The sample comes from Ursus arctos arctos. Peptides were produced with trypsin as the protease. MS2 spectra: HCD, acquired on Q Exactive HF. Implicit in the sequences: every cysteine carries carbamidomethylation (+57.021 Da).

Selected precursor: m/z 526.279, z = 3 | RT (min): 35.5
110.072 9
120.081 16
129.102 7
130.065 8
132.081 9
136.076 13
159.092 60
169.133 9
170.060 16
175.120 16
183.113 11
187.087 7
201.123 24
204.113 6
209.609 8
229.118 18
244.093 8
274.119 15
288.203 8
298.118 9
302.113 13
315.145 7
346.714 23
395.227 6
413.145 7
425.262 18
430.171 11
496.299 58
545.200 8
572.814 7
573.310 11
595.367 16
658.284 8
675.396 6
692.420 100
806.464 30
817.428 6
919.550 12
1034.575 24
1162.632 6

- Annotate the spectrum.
  y(1) +R 175.120 | y(2) +I 288.203 | y(3) +H 425.262 | y(4) +A 496.299 | y(5) +V 595.367 | y(6) +P 692.420 | y(6)++ 346.714 | y(7) +N 806.464 | y(8) +L 919.550 | y(9) +D 1034.575 | y(10) +Q 1162.632 | b(2) +ID 229.118 | b(5) +WQD 658.284 | y(6)-NH3 675.396 | y(10)-H2O++ 572.814 | y(10)-NH3++ 573.310 | a(2) 201.123 | int. QD 244.093 | int. DW-CO 274.119 | int. DW 302.113 | int. WQ 315.145 | int. DWQ 430.171 | int. DWQD 545.200 | imm H 110.072 | imm W 159.092

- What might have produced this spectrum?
  #1 IDWQDLNPVAHIR (firm)

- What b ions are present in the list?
  b2 and b5.

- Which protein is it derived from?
  Platelet-activating factor acetylhydrolase (PLA2G7, A0A452R793, Ursus americanus), residues 22 to 34 (shared; other genes: 1).

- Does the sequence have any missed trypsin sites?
  There are none.